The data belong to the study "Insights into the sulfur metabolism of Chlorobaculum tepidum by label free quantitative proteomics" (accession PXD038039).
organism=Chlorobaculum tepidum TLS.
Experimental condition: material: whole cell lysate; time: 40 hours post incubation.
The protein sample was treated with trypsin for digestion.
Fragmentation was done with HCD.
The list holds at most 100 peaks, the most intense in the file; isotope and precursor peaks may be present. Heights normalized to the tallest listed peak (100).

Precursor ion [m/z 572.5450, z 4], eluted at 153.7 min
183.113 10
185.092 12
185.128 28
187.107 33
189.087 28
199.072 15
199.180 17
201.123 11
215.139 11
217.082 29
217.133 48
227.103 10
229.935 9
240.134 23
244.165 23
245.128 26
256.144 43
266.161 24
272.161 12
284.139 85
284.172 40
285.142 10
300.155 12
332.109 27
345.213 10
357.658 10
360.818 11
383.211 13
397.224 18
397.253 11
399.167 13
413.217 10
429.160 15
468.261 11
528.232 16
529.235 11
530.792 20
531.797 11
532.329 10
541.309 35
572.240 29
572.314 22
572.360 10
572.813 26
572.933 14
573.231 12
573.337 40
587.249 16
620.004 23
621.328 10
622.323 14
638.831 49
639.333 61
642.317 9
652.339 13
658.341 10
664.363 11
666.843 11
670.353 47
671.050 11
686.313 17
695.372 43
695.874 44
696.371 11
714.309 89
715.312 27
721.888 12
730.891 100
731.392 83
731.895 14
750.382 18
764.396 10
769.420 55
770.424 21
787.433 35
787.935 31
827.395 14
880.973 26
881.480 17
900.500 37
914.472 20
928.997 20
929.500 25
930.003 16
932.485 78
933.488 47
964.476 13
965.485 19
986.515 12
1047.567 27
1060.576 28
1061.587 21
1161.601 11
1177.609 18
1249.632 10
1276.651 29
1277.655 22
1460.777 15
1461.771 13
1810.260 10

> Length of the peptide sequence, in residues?
20 amino acid residues.

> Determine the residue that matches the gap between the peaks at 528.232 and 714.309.
Spacing 186.077 -> tryptophan (W), residue mass 186.079.

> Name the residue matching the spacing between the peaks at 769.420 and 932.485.
Between the peaks lies a gap of 163.065, matching tyrosine (Y), for which the residue mass is 163.063.

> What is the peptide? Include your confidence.
VSEDPWIALSEKYVEGSLHK 0.99

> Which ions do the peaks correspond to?
y2 (284.172) | y3 (397.253) | y5 (541.309) | y6 (670.353) | y7 (769.420) | y8 (932.485) | y9 (1060.576) | y9 2+ (530.792) | y11 (1276.651) | y11 2+ (638.831) | y12 2+ (695.372) | y13 (1460.777) | y13 2+ (730.891) | y14 2+ (787.433) | y16 2+ (928.997) | y17 2+ (986.515) | b2 (187.107) | b5 (528.232) | b6 (714.309) | b7 (827.395) | y2-H2O (266.161) | y6-H2O (652.339) | y8-H2O (914.472) | y13-H2O 2+ (721.888) | a6 (686.313) | internal LS-H2O (183.113) | internal IA (185.128) | internal SE-CO (189.087) | internal SE-H2O (199.072) | internal LS (201.123) | internal SE (217.082) | internal PW-CO (256.144) | internal ALS (272.161) | internal PW (284.139) | internal SED (332.109) | internal PWI (397.224) | internal DPW (399.167) | internal SEDP (429.160) | internal PWIA (468.261) | internal PW isotope (285.142) | b5 isotope (529.235) | y11 2+ isotope (639.333) | y12 2+ isotope (695.874) | y12 2+ 2nd isotope (696.371) | b6 isotope (715.312) | y13 2+ isotope (731.392) | y13 2+ 2nd isotope (731.895) | y7 isotope (770.424) | y14 2+ isotope (787.935) | y16 2+ isotope (929.500) | y16 2+ 2nd isotope (930.003) | y8 isotope (933.488) | y9 isotope (1061.587) | y11 isotope (1277.655) | y13 isotope (1461.771)